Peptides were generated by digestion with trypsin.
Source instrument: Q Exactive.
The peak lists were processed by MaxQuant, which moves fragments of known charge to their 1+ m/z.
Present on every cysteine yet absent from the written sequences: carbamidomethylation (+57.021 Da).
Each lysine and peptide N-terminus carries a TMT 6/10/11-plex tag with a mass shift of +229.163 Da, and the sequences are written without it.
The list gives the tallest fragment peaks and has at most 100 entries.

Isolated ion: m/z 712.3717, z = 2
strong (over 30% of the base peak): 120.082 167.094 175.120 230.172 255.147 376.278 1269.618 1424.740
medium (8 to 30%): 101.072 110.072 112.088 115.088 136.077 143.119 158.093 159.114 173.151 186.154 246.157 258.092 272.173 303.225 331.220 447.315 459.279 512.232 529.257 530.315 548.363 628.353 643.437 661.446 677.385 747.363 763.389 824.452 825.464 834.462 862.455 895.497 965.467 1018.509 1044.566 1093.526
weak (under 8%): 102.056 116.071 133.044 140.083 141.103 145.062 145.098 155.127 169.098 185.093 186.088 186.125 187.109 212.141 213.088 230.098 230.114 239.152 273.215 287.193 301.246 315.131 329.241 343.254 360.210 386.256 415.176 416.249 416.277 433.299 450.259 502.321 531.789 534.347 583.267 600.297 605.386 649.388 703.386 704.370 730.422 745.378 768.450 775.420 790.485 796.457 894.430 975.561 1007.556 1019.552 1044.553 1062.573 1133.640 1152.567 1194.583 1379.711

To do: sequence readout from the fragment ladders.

Precursor m/z = 712.3717, charge = 2+, neutral mass = 1422.729 Da.

Start at 19.018 (water plus a proton) and follow the y series from the C-terminus:
y1 175.120: +156.102 = R
y2 272.173: +97.053 = P
y4 529.257: +257.084 = perhaps C(+57.02) + P, or E + Q (order unknown)
y5 600.297: +71.040 = A
y6 747.363: +147.066 = F
y7 894.430: +147.067 = F
y8 965.467: +71.037 = A
y9 1093.526: +128.059 = Q
Intact peptide (MH+) less the final y ion: 330.21 = T with the terminal +229.16

b series read N-terminus first; origin at a proton (1.007):
b1 331.220: +330.213 = T with the terminal +229.16
b2 459.279: +128.059 = Q
b3 530.315: +71.036 = A
b4 677.385: +147.070 = F
b5 824.452: +147.067 = F
b6 895.497: +71.045 = A
b8 1152.567: +257.070 = perhaps C(+57.02) + P (order unknown)
The whole peptide (MH+ - H2O) lies 253.16 above the last b ion, matching perhaps P + R (order unknown)

Result: TQAFFA(257.070 Da)PR, incomplete where a mass is shown.

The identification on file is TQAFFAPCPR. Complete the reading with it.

PC[Carbamidomethyl] accounts for the 257.070 gap (calc. 257.083).
Its calculated mass is 1422.728 Da, and the precursor gives 1422.729.

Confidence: 0.99
Ions assigned: 101.07 is Q immonium; 112.09 is R-NH3 immonium; 120.08 is F immonium; 133.04 is C(cam) immonium; 158.09 is y1-NH3+; 175.12 is y1+; 230.17 is tag ion; 255.15 is y2-NH3+; 272.17 is y2+; 303.23 is a1+; 331.22 is b1+; 415.18 is y3-NH3+; 459.28 is b2+; 502.32 is a3+; 512.23 is y4-NH3+; 529.26 is y4+; 530.32 is b3+; 583.27 is y5-NH3+; 600.30 is y5+; 649.39 is a4+; 677.39 is b4+; 747.36 is y6+; 796.46 is a5+; 824.45 is b5+; 894.43 is y7+; 895.50 is b6+; 965.47 is y8+; 1093.53 is y9+; 1152.57 is b8+